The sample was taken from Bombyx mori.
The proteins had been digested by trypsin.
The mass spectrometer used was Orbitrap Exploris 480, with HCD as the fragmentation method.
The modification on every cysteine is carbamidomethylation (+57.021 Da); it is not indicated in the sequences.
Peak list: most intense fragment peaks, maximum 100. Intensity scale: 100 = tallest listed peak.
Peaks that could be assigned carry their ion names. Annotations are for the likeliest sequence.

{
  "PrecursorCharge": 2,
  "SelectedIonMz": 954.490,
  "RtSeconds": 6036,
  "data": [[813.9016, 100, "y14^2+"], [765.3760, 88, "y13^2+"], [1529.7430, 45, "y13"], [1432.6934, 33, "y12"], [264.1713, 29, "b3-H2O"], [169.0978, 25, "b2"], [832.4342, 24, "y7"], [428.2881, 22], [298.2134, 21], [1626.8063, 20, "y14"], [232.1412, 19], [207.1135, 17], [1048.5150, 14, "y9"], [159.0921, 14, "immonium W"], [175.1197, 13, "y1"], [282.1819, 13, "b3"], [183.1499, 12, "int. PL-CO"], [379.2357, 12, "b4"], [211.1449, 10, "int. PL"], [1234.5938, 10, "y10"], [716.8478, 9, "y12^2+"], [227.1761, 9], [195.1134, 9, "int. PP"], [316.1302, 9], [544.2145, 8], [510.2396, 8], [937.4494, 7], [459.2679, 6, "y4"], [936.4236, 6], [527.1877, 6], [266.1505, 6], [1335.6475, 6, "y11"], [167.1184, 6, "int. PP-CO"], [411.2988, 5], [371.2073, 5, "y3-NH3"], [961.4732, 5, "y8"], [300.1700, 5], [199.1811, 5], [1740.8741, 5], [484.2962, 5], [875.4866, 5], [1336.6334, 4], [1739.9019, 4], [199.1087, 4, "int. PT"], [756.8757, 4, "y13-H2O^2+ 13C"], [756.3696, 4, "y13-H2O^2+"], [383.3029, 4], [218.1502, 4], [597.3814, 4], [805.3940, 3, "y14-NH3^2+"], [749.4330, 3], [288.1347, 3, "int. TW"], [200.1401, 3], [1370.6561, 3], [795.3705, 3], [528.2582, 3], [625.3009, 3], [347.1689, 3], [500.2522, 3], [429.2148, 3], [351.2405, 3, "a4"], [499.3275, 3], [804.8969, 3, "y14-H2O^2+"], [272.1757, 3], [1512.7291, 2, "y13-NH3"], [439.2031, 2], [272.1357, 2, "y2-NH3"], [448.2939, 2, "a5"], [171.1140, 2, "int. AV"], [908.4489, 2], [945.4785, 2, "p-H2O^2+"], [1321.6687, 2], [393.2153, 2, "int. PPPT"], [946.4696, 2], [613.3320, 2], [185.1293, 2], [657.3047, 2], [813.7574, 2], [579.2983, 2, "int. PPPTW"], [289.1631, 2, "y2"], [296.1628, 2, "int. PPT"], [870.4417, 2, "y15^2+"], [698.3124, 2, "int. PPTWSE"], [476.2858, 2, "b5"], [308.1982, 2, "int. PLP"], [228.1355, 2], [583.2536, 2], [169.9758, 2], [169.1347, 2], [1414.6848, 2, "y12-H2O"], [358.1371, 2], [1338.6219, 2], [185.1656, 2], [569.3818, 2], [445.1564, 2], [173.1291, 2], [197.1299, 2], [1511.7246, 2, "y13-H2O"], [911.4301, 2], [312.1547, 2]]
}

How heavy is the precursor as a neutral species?
The expression (m/z − 1.00728) × 2 evaluates to 1906.965 Da.

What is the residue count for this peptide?
A total of 17 residues.

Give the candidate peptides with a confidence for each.
APLPPPTWSEPFEAVNR [0.99]

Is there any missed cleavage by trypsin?
None present.

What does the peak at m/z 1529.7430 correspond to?
The peak at m/z 1529.7430 comes from y13, that is, the last 13 residues (PPTWSEPFEAVNR), charge 1+.

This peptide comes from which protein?
Carboxylic ester hydrolase (A0A8R1WJB6), residues 64 to 80.